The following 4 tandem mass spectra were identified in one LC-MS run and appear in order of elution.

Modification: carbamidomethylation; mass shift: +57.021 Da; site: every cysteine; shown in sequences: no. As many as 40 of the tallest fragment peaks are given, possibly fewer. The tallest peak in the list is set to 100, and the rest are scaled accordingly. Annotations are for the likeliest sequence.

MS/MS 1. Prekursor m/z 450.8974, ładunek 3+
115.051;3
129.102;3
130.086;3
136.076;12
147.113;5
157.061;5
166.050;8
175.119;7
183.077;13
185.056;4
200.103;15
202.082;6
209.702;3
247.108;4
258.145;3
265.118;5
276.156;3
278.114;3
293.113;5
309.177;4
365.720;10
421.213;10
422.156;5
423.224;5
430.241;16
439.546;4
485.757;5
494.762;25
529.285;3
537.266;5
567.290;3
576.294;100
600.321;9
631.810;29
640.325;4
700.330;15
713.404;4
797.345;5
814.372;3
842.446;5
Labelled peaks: 136.076 = Y immonium, 175.119 = y1, 183.077 = b2-NH3, 200.103 = b2, 265.118 = internal YE-CO, 293.113 = internal YE, 309.177 = y5^2+, 365.720 = y6^2+, 422.156 = internal YEE, 430.241 = y7^2+, 485.757 = y8-H2O^2+, 494.762 = y8^2+, 529.285 = y4-NH3, 567.290 = y9-H2O^2+, 576.294 = y9^2+, 600.321 = y5-NH3, 631.810 = y10-NH3^2+, 640.325 = y10^2+, 713.404 = y6-NH3, 842.446 = y7-NH3
Assignment: AQYEEIAQRSR (very high)
Mods: none
Precursor mass error: +1.2 ppm
Intensity explained: 74%
Neutral mass: 1349.670 Da
Residues whose order the peaks leave open: A7-S10

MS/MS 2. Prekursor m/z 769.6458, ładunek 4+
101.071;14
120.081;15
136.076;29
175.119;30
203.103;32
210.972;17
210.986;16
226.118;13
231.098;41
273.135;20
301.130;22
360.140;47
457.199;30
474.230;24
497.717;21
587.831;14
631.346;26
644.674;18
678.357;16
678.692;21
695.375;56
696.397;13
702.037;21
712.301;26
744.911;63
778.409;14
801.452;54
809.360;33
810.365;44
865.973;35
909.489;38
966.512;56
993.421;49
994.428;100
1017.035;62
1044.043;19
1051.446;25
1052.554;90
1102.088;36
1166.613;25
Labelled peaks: 101.071 = Q immonium, 175.119 = y1, 203.103 = a2, 231.098 = b2, 360.140 = b3, 587.831 = y10^2+, 631.346 = y11^2+, 644.674 = y17^3+, 678.357 = y18^3+, 678.692 = y18^3+ isotope, 695.375 = y12^2+, 702.037 = y19^3+, 744.911 = y13^2+, 801.452 = y14^2+, 865.973 = y15^2+, 909.489 = y16^2+, 966.512 = y17^2+, 1017.035 = y18^2+, 1044.043 = y19-NH3^2+, 1052.554 = y19^2+, 1102.088 = y20^2+, 1166.613 = y21^2+
Assignment: TEELN(deam)REVATNSELVQSGKSEISELRR (high)
Mods: deamidation on N5
Precursor mass error: +2.0 ppm
Intensity explained: 61%
Neutral mass: 3074.554 Da
Residues whose order the peaks leave open: T1-E2, L4-R6, G18-R26

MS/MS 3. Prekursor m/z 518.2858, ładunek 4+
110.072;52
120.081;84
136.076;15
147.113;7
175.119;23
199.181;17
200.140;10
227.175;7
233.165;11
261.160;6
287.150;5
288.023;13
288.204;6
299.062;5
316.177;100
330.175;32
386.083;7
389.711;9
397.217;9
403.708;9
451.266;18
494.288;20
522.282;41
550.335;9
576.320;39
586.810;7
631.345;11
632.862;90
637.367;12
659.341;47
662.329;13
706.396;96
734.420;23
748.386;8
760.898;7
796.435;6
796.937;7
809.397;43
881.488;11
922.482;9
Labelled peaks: 110.072 = H immonium, 120.081 = F immonium, 136.076 = Y immonium, 175.119 = y1, 233.165 = internal FL-CO, 261.160 = internal FL, 287.150 = b2-NH3, 288.204 = y2, 330.175 = b5^2+, 397.217 = b9^3+, 403.708 = b6^2+, 451.266 = y3, 494.288 = a4, 522.282 = b4, 550.335 = y4, 576.320 = y9^2+, 586.810 = b9-NH3^2+, 631.345 = a5, 632.862 = y10^2+, 637.367 = y5, 659.341 = b5, 706.396 = y11^2+, 734.420 = y6, 760.898 = b12^2+, 881.488 = y7
Assignment: FRAFHFLNRFPSVYLR (very high)
Mods: none
Precursor mass error: +1.4 ppm
Intensity explained: 72%
Neutral mass: 2069.114 Da
Residues whose order the peaks leave open: F1-F4, N8-R9

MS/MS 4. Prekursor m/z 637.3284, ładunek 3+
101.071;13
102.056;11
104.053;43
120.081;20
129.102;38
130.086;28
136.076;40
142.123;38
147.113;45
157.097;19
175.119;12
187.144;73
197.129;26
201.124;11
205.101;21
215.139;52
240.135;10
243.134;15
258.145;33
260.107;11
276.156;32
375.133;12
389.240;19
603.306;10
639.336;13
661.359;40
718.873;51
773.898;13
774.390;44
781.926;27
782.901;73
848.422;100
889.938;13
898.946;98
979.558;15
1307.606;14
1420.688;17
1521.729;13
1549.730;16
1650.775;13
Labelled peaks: 101.071 = Q immonium, 102.056 = E immonium, 104.053 = M immonium, 129.102 = y1-H2O, 130.086 = y1-NH3, 136.076 = Y immonium, 147.113 = y1, 187.144 = a2, 197.129 = b2-H2O, 215.139 = b2, 243.134 = internal LE, 258.145 = y2-H2O, 260.107 = internal MQ, 276.156 = y2, 375.133 = internal MQN(deam), 389.240 = y3, 639.336 = y5, 661.359 = y11^2+, 718.873 = y12^2+, 773.898 = y13-H2O^2+, 774.390 = y13-NH3^2+, 782.901 = y13^2+, 848.422 = y14^2+, 889.938 = y15-H2O^2+, 898.946 = y15^2+, 979.558 = y8, 1521.729 = b13
Assignment: ITMQN(deam)LNDRLASYLEK (high)
Mods: deamidation on N5
Precursor mass error: +1.0 ppm
Intensity explained: 81%
Neutral mass: 1908.963 Da
Residues whose order the peaks leave open: L6-D8, R9-A11, S12-Y13

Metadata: Sample origin: Homo sapiens. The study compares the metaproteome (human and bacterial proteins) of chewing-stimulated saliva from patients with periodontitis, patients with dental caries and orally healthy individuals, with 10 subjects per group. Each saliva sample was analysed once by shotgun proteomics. The sample: material: stimulated saliva; extract: LysC and trypsin digest; method: nano-LC C18 reversed phase, Q Exactive HF, top12 DDA HCD. The digestion used trypsin. Fragment ions were generated by HCD.